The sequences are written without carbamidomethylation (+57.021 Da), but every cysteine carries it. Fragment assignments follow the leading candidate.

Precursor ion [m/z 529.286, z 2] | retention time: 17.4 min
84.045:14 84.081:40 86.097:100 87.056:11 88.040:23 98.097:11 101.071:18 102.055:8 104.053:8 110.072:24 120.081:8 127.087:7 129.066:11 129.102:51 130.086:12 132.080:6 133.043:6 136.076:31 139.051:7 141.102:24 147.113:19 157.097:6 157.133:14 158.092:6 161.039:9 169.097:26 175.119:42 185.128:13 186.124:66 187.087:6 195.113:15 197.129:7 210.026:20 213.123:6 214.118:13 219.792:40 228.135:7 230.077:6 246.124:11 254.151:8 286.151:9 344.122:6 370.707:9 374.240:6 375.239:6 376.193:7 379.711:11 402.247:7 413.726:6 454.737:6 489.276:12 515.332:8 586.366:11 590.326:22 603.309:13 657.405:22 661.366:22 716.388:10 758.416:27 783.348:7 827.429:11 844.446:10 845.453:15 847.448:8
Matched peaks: y_1 (147.113); y_3 (374.240); y_5 (603.309); y_6 (716.388); y_7 (844.446); b_2 (214.118); y_1-H2O (129.102); y_1-NH3 (130.086); y_7-NH3 (827.429); y_7-H2O^2 (413.726); a_1 (87.056); a_2 (186.124); internal-NDN (344.122); immonium Q-NH3 (84.045); immonium K-NH3 (84.081); immonium L/I (86.097); immonium D (88.040); immonium Q (101.071)
Possible sequences:
1) NVQINDNIK - almost certain
Monoisotopic mass: 1056.5564 Da; Matched intensity: 42%; Cleavages seen: 5 of 8; Observed mass: 1056.557 Da; Order not fixed by the main ion series: N1-V2, N5-D6, N7-I8

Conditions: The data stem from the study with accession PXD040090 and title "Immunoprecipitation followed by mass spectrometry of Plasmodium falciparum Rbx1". Taxon: Plasmodium falciparum 3D7. Conditions of this sample: genotype: episomal PfRbx1-myc expression; treatment: Myc-Trap immunoprecipitation; extract: anti-Myc immunoprecipitate eluate. The protease here was trypsin. Fragmentation by HCD; spectra measured on Q Exactive HF.